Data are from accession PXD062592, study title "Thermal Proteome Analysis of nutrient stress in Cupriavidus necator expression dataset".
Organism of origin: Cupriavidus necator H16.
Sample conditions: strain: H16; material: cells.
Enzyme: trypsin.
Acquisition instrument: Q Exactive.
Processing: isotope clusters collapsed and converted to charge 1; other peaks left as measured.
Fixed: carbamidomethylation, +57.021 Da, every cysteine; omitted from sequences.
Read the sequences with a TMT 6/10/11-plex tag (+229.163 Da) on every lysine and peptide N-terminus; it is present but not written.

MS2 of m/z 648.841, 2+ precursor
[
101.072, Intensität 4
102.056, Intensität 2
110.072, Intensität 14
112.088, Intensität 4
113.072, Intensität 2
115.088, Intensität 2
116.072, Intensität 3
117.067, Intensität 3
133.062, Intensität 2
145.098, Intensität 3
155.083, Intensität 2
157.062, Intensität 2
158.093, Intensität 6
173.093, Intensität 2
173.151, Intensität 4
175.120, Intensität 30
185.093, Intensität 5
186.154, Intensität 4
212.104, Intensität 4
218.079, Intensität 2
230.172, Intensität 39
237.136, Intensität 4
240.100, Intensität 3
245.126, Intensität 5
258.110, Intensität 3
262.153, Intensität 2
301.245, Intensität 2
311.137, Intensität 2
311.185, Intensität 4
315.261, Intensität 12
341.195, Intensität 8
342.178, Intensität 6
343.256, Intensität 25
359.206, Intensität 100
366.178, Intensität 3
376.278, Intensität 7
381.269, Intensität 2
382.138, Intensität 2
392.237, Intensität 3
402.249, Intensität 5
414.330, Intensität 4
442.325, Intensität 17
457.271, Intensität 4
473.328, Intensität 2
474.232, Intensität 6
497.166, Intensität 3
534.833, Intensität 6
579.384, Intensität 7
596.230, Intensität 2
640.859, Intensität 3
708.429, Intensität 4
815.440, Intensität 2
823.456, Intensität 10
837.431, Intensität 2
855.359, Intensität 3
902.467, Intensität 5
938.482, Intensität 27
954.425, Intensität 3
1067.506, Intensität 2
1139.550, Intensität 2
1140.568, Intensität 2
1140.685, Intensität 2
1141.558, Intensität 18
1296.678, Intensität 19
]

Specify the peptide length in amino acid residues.
Length: 9 residues.

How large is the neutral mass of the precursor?
1295.667 Da [(m/z − 1.00728) × 2].

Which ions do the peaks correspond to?
102.056 E immonium
110.072 H immonium
112.088 R-NH3 immonium
158.093 y1-NH3+
175.120 y1+
185.093 internal-PS
230.172 intact tag
237.136 internal-VH
245.126 y2-NH3+
262.153 y2+
315.261 a1+
341.195 y3-H2O+
342.178 y3-NH3+
343.256 b1+
359.206 y3+
366.178 internal-VHE
382.138 internal-HED
414.330 a2+
442.325 b2+
474.232 y4+
497.166 internal-HEDD
579.384 b3+
708.429 b4+
823.456 b5+
855.359 y7+
938.482 b6+
954.425 y8+
1296.678 parent+

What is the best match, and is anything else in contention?
IVHEDDPSR
Est. probability: 99%
Close rivals: none close